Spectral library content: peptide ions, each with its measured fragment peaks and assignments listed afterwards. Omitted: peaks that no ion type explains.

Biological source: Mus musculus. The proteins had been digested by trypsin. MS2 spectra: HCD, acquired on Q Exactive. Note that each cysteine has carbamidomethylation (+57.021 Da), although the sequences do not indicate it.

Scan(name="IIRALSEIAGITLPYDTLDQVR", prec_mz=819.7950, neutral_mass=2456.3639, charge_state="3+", ms2=[(1351.839, 12, "b13"), (1320.689, 9, "y11"), (1238.765, 3, "b12"), (1220.723, 14, "b12-H2O"), (1219.625, 11, "y10"), (1106.550, 100, "y9"), (1024.620, 29, "b10"), (1009.489, 10, "y8"), (967.593, 12, "b9"), (896.554, 10, "b8"), (846.430, 5, "y7"), (783.476, 4, "b7"), (731.405, 10, "y6"), (619.878, 11, "b12^2"), (610.871, 10, "b12-H2O^2"), (553.780, 12, "y9^2"), (512.812, 9, "b10^2"), (402.248, 5, "y3"), (199.181, 4, "a2")])
Estimated confidence: confident

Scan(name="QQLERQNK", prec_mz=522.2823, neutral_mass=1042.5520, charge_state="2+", ms2=[(880.428, 4, "b7-NH3"), (787.443, 15, "y6"), (674.358, 6, "y5"), (657.335, 5, "y5-NH3"), (545.318, 5, "y4"), (513.774, 100, "prec-NH3^2"), (513.279, 71, "prec-H2O^2"), (449.232, 13, "b7^2"), (440.720, 5, "b7-NH3^2"), (353.183, 4, "b3-NH3"), (329.170, 7, "y5-NH3^2"), (261.156, 5, "y2"), (257.126, 4, "b2"), (240.098, 11, "b2-NH3"), (239.115, 6, "b2-H2O"), (147.113, 15, "y1"), (130.087, 7, "y1-NH3"), (129.103, 24, "y1-H2O"), (101.072, 7, "a1"), (86.097, 9, "imm. L/I"), (84.082, 14, "imm. K-NH3"), (84.045, 6, "imm. E-H2O")])
Estimated confidence: confident